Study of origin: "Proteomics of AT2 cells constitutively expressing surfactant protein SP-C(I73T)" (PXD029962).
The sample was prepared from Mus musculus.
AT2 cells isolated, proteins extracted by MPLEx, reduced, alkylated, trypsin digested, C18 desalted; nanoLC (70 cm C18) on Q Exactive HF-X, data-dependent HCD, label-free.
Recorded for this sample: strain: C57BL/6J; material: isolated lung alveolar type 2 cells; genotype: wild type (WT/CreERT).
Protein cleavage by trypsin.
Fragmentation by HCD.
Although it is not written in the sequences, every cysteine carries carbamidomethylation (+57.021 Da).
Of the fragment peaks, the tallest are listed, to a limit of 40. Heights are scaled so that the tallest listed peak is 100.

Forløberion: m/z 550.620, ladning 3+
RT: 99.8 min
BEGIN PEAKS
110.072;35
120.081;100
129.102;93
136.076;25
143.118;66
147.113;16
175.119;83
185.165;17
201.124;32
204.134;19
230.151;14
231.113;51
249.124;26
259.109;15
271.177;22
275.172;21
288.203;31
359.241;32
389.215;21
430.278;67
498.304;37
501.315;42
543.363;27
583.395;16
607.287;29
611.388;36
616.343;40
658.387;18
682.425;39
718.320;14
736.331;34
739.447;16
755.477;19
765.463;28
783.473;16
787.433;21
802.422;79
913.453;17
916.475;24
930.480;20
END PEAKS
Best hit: DRLLLATMESMNAGK 99%
Modifications: none; Theoretical neutral mass: 1648.8277 Da; Bond coverage: 10 of 14; Species: Mus musculus
What each peak is:
129.102 → y1-H2O
147.113 → y1
204.134 → y2
275.172 → y3
389.215 → y4
498.304 → b4
583.395 → a5
607.287 → y6
611.388 → b5
682.425 → b6
718.320 → y7-H2O
736.331 → y7
755.477 → a7
765.463 → b7-H2O
783.473 → b7